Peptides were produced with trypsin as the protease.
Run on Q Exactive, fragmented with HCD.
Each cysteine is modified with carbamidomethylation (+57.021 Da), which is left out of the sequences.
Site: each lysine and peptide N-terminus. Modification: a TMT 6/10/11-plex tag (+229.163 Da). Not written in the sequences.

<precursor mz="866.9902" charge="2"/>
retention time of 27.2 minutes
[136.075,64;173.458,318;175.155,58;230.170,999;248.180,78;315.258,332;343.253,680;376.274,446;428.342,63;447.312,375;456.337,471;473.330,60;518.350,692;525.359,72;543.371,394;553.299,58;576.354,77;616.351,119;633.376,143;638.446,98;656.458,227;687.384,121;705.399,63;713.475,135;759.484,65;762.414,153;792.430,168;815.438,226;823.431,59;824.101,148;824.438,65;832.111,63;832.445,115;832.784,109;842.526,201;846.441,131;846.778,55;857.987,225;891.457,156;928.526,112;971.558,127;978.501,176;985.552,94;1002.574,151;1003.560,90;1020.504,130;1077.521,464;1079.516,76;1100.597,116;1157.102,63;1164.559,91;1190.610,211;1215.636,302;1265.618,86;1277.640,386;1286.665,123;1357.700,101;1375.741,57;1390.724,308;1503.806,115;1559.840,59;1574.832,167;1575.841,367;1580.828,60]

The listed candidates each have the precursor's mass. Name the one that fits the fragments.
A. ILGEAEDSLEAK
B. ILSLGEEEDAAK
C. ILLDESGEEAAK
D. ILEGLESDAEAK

Result: B, ILSLGEEEDAAK. Number of matched b and y ions: 9 for A, 22 for B, 11 for C and 12 for D.

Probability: 0.99
Ion assignments:
m/z 376.274: y1 +K
m/z 447.312: y2 +A
m/z 518.350: y3 +A
m/z 633.376: y4 +D
m/z 762.414: y5 +E
m/z 891.457: y6 +E
m/z 1020.504: y7 +E
m/z 1077.521: y8 +G
m/z 1190.610: y9 +L
m/z 1277.640: y10 +S
m/z 1390.724: y11 +L
m/z 343.253: b1 +I
m/z 456.337: b2 +L
m/z 543.371: b3 +S
m/z 656.458: b4 +L
m/z 713.475: b5 +G
m/z 842.526: b6 +E
m/z 971.558: b7 +E
m/z 1100.597: b8 +E
m/z 1215.636: b9 +D
m/z 1286.665: b10 +A
m/z 1357.700: b11 +A
m/z 616.351: y4-NH3
m/z 525.359: b3-H2O
m/z 638.446: b4-H2O
m/z 315.258: a1
m/z 428.342: a2
m/z 857.987: precursor-H2O++
m/z 230.170: whole tag